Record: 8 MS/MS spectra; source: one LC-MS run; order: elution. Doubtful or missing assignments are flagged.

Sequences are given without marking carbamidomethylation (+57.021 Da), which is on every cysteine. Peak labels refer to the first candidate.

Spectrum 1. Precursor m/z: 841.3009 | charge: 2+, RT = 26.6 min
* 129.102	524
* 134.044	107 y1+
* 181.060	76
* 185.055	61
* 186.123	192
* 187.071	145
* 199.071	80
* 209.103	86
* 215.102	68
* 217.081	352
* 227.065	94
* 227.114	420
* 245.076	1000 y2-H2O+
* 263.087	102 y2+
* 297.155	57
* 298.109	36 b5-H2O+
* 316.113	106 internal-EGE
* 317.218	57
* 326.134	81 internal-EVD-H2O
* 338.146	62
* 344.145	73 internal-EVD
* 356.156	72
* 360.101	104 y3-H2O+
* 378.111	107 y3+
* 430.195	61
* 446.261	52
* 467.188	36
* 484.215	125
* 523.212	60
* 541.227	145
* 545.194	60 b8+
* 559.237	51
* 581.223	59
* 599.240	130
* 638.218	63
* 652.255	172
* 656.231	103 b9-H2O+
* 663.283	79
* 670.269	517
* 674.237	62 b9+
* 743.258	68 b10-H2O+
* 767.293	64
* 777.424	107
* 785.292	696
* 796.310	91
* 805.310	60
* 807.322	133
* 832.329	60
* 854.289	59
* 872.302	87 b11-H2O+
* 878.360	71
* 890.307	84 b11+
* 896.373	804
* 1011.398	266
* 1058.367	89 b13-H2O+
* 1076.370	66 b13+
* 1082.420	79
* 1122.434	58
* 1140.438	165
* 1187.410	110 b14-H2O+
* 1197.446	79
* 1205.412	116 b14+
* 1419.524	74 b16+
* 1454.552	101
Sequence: GGGSGGGDESEGEEVDED, probable, 90%
Explained intensity: 28%; Bonds covered: 8 of 17; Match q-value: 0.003; Protein match: Transcriptional regulator protein Pur-beta (Purb, O35295); Order not fixed by the main ion series: G1-D8, S10-E11, G12-E13

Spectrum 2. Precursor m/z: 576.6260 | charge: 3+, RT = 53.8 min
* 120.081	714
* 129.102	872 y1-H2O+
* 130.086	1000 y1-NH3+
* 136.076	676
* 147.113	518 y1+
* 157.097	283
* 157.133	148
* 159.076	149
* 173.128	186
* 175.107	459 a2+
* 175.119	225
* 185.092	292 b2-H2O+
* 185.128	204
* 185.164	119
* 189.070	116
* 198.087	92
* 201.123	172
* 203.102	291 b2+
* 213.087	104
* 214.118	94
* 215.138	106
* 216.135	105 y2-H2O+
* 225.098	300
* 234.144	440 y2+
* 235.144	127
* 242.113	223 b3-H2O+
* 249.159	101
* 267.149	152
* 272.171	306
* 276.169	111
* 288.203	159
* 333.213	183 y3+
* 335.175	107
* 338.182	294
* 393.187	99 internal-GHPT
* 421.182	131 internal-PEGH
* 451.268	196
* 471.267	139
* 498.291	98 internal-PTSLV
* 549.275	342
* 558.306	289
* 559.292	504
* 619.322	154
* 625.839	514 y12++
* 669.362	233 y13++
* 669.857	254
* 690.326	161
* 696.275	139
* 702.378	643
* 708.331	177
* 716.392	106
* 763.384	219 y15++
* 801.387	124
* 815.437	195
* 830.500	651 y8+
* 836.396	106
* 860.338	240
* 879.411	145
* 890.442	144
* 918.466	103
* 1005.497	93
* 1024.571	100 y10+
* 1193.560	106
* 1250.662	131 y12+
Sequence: TTGMSPEGHPTSLVVSK, secure, 99%
Explained intensity: 41%; Bonds covered: 8 of 16; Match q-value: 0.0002; Protein match: Protein FAM234B (Fam234b, Q8BYI8); Order not fixed by the main ion series: G3-M4, P6-E7, G8-H9, P10-V14

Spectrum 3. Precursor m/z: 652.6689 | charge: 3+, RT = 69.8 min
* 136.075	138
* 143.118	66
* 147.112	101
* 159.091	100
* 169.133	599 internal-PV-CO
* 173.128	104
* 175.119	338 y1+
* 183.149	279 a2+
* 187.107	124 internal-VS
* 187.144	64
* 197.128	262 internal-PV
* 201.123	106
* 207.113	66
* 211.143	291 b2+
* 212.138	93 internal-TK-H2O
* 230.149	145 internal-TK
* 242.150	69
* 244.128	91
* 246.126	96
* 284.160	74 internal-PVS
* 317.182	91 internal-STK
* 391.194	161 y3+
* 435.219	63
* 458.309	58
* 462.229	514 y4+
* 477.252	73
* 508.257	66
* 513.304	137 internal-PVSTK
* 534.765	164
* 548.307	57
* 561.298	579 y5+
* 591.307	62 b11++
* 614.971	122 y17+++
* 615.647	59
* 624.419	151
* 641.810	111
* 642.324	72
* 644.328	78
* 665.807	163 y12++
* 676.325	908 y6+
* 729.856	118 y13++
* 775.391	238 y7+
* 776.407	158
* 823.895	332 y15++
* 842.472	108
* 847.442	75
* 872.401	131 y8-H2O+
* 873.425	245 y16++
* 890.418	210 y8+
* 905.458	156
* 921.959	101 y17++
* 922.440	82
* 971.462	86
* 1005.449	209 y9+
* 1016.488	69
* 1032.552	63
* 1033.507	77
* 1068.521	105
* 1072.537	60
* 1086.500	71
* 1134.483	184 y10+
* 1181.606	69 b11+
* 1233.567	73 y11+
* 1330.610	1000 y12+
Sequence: LPVSTKPVEDDVDVASER, secure, 99%
Explained intensity: 72%; Bonds covered: 15 of 17; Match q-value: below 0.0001; Protein match: ATP-binding cassette sub-family A member 2 (Abca2, P41234); Order not fixed by the main ion series: S4-T5, S16-E17
Further peaks fit a co-eluting peptide: ASLQELDLSSNK, 2+, precursor 652.84. Ions: y1+ 147.112, y4+ 435.219, y5+ 548.307, y8+ 905.458, y9+ 1033.507

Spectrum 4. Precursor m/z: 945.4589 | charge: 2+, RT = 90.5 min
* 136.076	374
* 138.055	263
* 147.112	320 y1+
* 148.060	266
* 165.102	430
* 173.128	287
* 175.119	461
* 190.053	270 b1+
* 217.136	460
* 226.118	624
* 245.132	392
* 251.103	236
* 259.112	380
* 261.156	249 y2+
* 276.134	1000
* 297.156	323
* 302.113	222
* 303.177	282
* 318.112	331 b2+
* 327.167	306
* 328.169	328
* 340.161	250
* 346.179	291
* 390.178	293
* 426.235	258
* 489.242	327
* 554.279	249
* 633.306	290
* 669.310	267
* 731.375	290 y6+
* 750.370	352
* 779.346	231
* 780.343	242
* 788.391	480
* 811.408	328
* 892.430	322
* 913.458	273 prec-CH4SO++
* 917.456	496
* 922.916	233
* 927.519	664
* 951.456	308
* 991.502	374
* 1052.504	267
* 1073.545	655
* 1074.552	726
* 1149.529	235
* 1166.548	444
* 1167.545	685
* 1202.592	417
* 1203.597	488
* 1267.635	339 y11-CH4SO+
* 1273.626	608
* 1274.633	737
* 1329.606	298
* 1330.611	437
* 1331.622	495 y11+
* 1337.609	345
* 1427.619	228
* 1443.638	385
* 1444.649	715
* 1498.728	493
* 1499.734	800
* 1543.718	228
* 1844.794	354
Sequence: (+42.01)-M(+15.99)QLKPM(+15.99)EINPEMLNK, probable, 85%
Explained intensity: 10%; Bonds covered: 6 of 14; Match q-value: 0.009; Protein match: Ubiquitin carboxyl-terminal hydrolase isozyme L1 (Uchl1, Q9R0P9); Order not fixed by the main ion series: L3-K4, P5-N9, P10-L13

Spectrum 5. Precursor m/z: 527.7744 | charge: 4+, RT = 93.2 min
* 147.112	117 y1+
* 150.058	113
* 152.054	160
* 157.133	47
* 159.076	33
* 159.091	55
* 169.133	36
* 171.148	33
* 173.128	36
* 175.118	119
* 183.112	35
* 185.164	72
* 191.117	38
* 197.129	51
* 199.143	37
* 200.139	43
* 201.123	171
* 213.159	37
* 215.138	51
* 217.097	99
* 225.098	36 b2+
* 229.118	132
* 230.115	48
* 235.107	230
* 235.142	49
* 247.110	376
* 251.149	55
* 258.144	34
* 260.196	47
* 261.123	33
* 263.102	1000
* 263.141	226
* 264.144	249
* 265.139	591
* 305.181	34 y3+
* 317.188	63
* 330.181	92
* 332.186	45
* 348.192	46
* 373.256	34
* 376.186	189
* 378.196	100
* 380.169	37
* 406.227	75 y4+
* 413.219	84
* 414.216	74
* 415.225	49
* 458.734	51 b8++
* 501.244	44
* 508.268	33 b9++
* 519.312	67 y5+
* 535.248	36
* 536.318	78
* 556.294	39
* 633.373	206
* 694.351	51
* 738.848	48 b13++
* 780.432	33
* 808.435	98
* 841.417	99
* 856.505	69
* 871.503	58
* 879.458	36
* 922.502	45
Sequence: HSVEVQVHVMSENILTGTK, probable, 90%
Explained intensity: 7%; Bonds covered: 8 of 18; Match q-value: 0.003; Protein match: Cytosolic acyl coenzyme A thioester hydrolase (Acot7, Q91V12); Order not fixed by the main ion series: H1-S2, V3-H8, M10-N13, G17-T18

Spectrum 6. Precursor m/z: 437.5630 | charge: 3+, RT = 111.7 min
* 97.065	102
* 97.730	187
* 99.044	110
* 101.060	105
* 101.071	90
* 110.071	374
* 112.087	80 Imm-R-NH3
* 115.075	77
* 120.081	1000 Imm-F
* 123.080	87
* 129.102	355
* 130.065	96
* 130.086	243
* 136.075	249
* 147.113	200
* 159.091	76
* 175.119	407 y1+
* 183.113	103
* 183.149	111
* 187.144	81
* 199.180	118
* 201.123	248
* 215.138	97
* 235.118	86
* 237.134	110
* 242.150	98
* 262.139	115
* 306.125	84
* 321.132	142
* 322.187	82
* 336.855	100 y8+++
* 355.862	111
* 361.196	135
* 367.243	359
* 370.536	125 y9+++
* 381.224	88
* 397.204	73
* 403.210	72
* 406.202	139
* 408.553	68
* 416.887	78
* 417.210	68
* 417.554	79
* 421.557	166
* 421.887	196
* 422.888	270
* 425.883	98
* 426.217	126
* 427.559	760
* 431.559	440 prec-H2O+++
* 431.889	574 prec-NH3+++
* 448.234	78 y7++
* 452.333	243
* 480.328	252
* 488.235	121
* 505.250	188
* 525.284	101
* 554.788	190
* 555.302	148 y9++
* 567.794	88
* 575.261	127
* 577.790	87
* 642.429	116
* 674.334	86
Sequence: NSTLMTEFVLR, uncertain, 40%

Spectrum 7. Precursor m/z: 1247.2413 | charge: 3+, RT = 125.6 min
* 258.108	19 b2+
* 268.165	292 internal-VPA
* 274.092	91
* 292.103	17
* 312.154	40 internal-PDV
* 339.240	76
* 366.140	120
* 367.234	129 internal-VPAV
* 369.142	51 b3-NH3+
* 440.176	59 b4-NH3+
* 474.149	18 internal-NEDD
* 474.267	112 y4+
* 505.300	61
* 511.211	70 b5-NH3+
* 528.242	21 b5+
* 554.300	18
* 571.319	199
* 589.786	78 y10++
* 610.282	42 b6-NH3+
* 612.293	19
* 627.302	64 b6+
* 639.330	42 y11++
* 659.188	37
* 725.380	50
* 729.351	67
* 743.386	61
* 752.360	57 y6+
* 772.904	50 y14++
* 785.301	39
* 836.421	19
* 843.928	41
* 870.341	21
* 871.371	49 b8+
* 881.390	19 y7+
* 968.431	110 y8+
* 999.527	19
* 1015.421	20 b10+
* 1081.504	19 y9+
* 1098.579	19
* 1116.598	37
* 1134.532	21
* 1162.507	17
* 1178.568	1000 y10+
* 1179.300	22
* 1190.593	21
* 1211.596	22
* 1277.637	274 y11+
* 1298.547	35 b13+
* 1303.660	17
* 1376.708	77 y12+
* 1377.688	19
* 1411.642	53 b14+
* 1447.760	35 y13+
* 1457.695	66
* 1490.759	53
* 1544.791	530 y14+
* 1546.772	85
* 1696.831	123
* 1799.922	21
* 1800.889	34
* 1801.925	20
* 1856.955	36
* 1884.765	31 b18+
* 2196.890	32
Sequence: QEQAAVEDSGPGEINEDDPDVPAVVPLSEYDAVER, secure, 99%
Explained intensity: 68%; Bonds covered: 18 of 34; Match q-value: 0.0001; Protein match: A-kinase anchor protein 12 (Akap12, Q9WTQ5); Order not fixed by the main ion series: Q1-E2, Q3-A5, E7-D8, S9-G10, P11-E13, N15-D18, P19-V21, Y30-D31, A32-R35

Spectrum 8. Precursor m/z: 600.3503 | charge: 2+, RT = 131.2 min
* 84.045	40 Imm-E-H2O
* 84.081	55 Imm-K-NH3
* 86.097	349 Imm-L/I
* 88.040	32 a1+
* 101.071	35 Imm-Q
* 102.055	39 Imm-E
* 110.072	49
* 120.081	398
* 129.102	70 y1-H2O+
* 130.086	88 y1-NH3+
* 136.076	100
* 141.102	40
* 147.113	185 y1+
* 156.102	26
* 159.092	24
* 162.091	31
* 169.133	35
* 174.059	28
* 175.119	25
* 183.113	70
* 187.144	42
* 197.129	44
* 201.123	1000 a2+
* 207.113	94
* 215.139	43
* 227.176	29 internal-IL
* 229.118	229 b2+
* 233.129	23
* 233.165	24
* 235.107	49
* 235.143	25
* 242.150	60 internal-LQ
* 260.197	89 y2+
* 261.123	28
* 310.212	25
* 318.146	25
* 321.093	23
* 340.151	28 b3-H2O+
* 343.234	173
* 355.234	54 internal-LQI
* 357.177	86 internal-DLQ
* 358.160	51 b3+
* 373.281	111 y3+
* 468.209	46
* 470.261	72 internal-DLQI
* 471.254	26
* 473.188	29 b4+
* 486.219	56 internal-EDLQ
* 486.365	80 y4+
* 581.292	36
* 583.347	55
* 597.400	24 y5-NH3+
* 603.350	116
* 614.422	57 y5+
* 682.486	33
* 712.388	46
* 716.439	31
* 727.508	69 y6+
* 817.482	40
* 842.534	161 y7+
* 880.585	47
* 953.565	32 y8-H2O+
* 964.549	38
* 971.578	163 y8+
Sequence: DLEDLQILIK, secure, 99%
Explained intensity: 63%; Bonds covered: 8 of 9; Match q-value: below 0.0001; Protein match: Aconitate hydratase, mitochondrial (Aco2, Q99KI0); Order not fixed by the main ion series: D1-L2

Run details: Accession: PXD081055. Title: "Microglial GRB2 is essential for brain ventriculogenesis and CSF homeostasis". The analysed material came from Mus musculus. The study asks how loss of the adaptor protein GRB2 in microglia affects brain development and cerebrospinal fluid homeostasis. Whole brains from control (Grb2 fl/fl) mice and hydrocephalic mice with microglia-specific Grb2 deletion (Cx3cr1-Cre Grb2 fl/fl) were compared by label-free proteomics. Sample details: material: whole brain; genotype: microglia-specific Grb2 knockout (Cx3cr1-Cre Grb2 fl/fl); health: hydrocephalus. Peptides were generated by digestion with trypsin. The spectra come from Q Exactive Plus, and fragmentation was by HCD.